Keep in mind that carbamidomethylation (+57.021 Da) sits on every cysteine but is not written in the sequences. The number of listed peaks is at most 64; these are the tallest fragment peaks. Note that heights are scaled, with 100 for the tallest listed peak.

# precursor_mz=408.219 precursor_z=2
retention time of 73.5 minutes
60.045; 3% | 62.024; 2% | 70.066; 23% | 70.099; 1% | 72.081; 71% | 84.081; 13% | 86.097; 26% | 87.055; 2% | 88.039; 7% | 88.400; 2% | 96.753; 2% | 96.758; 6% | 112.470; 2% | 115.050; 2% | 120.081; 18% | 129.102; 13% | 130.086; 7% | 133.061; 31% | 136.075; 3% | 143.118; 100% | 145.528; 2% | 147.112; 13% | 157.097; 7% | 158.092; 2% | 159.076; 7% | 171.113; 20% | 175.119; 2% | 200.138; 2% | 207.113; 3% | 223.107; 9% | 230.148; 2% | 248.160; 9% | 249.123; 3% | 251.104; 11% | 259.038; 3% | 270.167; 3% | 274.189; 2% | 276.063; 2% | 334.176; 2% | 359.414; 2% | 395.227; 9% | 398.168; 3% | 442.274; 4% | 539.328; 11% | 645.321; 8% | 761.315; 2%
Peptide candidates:
  AVSYFTK (confidence 90%)
Modifications: none | Formula: C39H58N8O11 | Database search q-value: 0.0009 | Protein match: Clathrin heavy chain (TRIADDRAFT_51044, B3SAN9) | Residues: 1437-1443 | Precursor neutral mass: 814.423 Da
Annotated peaks:
immonium S	60.045
immonium V	72.081
immonium K-NH3	84.081
immonium F	120.081
y1-H2O	129.102
y1-NH3	130.086
immonium Y	136.075
a2	143.118
y1	147.112
b2	171.113
int(SY-CO)	223.107
a3	230.148
y2	248.160
int(FT)	249.123
int(SY)	251.104
y3	395.227
int(SYF)	398.168
y5	645.321

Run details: Taxonomy: Trichoplax sp. H2. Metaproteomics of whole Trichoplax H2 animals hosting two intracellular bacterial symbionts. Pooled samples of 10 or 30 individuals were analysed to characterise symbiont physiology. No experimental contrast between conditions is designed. Recorded for this sample: material: whole animals. The protease used was trypsin. The spectra come from Q Exactive, and fragmentation was by HCD.